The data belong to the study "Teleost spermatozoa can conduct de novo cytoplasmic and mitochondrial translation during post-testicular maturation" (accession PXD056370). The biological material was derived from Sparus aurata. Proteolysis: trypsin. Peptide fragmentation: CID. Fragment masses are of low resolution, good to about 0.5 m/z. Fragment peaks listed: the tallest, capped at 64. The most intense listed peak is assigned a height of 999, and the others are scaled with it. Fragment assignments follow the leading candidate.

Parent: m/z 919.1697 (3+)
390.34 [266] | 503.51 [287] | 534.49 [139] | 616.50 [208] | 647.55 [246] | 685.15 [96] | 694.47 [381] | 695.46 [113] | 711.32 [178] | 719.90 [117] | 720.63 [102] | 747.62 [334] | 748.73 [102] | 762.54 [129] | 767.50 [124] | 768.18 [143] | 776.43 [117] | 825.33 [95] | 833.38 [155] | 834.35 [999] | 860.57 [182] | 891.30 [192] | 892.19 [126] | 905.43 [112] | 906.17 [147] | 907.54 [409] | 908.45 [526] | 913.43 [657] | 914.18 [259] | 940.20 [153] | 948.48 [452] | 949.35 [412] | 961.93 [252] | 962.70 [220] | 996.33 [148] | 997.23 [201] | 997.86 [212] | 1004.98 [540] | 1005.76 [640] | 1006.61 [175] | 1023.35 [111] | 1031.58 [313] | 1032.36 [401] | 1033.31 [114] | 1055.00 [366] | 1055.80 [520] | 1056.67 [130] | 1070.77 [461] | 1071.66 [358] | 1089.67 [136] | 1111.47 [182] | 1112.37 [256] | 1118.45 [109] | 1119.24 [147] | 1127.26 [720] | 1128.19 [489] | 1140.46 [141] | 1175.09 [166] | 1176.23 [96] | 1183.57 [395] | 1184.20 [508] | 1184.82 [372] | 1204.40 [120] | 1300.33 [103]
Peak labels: y3 +GTK[TMT6plex] at 534.49, y4 +I at 647.55, y5 +D at 762.54, y6 +A at 833.38, y11++ at 685.15, b11++ at 694.47, b15++ at 905.43, b16++ +L at 961.93, b17++ +A at 997.86, b18++ +D at 1055.00, b19++ +I at 1111.47, b20++ +G at 1140.46, precursor-H2O+++ at 913.43
Proposed peptide: [TMT6plex]-AQTEGINISEDALTHLADIGTK[TMT6plex]
How sure: very likely
Monoisotopic mass: 2754.4805 Da; Precursor error: +2.4 ppm; Bonds covered: 7 of 21; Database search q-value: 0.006; From protein: RuvB-like helicase (RUVBL1, A0A671W2D9); Protein's organism: Sparus aurata; Measured neutral mass: 2754.487 Da; Order not fixed by the main ion series: A1-D11, A12-H15, T21-K22